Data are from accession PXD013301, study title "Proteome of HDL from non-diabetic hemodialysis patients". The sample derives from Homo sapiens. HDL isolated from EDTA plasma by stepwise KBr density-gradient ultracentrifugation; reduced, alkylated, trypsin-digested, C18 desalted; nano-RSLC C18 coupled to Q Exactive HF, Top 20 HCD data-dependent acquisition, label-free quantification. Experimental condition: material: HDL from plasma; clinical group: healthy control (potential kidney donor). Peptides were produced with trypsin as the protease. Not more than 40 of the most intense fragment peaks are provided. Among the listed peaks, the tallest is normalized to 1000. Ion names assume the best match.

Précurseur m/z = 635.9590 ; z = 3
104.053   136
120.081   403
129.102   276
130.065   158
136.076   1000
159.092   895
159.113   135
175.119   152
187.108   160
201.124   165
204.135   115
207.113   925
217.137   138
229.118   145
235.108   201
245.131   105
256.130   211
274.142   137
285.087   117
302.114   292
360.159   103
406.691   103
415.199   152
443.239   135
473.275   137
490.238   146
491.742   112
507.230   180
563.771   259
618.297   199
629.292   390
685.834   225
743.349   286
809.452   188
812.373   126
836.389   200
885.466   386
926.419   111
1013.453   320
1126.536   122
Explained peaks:
* 104.05 = Imm-M
* 136.08 = Imm-Y
* 159.09 = Imm-W
* 175.12 = y1
* 201.12 = internal IS
* 207.11 = a2
* 217.14 = internal IM-CO
* 229.12 = internal DI
* 235.11 = b2
* 245.13 = internal IM
* 302.11 = internal WD
* 360.16 = internal DIM
* 406.69 = y6^2
* 415.20 = internal WDI
* 490.24 = y4
* 507.23 = y8^2
* 563.77 = y9^2
* 618.30 = y5
* 629.29 = y10^2
* 685.83 = y11^2
* 743.35 = y12^2
* 812.37 = y6
* 836.39 = y13^2
* 926.42 = y7
* 1013.45 = y8
* 1126.54 = y9
Sequences that fit:
  AYWDIMISNH(cam)QNSNR [0.90]
Formula: C81H120N26O26S
Calculated monoisotopic mass: 1904.8588 Da
Error: -1.9 ppm
Share of listed intensity explained: 73%
Bond coverage: 11 of 14
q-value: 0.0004
Source protein: Serum amyloid A-4 protein (SAA4, P35542)
Taxon: Homo sapiens
Precursor neutral mass: 1904.855 Da
Order not shown by the fragments: A1-Y2, N12-N14